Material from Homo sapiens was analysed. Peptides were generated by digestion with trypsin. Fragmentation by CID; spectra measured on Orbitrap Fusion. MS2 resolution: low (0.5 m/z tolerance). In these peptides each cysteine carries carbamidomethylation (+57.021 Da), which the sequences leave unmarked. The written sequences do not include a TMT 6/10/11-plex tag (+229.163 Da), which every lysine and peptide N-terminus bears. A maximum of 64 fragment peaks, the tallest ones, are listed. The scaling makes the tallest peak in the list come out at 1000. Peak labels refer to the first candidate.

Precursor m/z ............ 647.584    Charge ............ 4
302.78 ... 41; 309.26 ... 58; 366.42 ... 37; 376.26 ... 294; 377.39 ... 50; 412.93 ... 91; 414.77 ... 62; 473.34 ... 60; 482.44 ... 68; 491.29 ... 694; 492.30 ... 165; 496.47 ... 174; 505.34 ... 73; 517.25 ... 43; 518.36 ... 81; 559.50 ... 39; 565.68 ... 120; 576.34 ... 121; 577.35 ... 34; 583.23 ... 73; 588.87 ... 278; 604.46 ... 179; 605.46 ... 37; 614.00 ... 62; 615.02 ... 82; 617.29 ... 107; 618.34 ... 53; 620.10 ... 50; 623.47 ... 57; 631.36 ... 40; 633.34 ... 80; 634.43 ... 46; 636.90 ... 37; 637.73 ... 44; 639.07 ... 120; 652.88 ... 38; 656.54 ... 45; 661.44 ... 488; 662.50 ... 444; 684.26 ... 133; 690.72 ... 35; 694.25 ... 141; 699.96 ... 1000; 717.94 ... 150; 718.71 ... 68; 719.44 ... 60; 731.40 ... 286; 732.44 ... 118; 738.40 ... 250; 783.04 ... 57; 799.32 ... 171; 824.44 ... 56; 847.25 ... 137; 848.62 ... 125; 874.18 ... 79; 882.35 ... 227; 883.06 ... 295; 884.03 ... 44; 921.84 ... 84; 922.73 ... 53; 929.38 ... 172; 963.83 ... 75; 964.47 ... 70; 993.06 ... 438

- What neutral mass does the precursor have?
  Multiplying (m/z − 1.00728) by 4 gives a neutral mass of 2586.307 Da.

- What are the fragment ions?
  y1 +K 376.26; y2 +D 491.29; y3 +L 604.46; y3 2+ 302.78; y4 +G 661.44; y5 +Y 824.44; y5 2+ 412.93; y12 2+ 799.32; y14 2+ +PY 929.38; b4 518.36; b5 +V 617.29; b6 +N 731.40; b12 2+ 717.94; b14 2+ +EE 847.25; b15 2+ +A 882.35; y2-H2O 473.34; y1 13C 377.39; y2 13C 492.30; y3 13C 605.46; b5 13C 618.34; b6 13C 732.44

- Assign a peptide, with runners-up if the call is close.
  #1 SGSGVNPYCGLIEEAYGLDK: confident

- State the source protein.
  Importin subunit alpha-7 (KPNA6, O60684), residues 459 to 478.

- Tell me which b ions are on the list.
  b4, b5, b6, b12, b14 and b15.

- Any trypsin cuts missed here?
  There are none.